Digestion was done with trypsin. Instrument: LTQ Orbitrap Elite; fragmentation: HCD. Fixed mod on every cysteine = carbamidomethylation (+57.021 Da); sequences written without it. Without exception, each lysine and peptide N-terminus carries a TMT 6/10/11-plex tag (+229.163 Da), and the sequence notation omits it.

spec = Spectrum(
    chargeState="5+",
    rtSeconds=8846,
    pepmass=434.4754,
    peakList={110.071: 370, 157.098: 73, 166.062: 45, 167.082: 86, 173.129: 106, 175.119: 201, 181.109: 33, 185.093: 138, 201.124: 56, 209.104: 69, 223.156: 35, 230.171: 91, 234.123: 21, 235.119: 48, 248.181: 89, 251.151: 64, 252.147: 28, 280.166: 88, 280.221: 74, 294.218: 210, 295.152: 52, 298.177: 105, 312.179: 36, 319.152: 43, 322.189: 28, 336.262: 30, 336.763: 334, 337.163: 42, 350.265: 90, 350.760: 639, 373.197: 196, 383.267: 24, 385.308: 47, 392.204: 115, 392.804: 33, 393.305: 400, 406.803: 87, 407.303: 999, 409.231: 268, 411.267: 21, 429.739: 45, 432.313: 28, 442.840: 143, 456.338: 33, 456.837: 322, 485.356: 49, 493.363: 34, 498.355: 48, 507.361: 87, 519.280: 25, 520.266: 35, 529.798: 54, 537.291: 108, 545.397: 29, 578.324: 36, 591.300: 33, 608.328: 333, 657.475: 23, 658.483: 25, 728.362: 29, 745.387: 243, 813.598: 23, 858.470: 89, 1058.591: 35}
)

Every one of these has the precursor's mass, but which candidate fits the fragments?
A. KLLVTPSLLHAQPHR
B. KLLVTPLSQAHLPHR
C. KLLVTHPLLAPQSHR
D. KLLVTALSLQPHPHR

Result: A, KLLVTPSLLHAQPHR. Counting the matched b and y ions gives 18 for A, 14 for B, 9 for C and 10 for D.

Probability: 99%
Fragment annotation:
407.303: b3++
350.760: b2++
110.071: imm H
608.328: y5
456.837: b4++
409.231: y3
745.387: y6
294.218: b1++
175.119: y1
373.197: y6++
185.093: internal-PS
392.204: y3-NH3
537.291: y4
173.129: internal-VT-CO
298.177: internal-VTP
230.171: cleaved tag
858.470: y7
280.166: internal-VTP-H2O
507.361: b5++
167.082: internal-PS-H2O
157.098: internal-PS-CO
209.104: internal-HA
251.151: internal-LH
201.124: internal-VT
529.798: y9++
295.152: y2-NH3
498.355: b5-H2O++
235.119: internal-PH
429.739: y7++
337.163: internal-HAQ
312.179: y2
578.324: y10++
520.266: y4-NH3
223.156: internal-LH-CO
1058.591: y9
181.109: internal-HA-CO
591.300: y5-NH3
728.362: y6-NH3
322.189: internal-LHA
519.280: y4-H2O
813.598: b3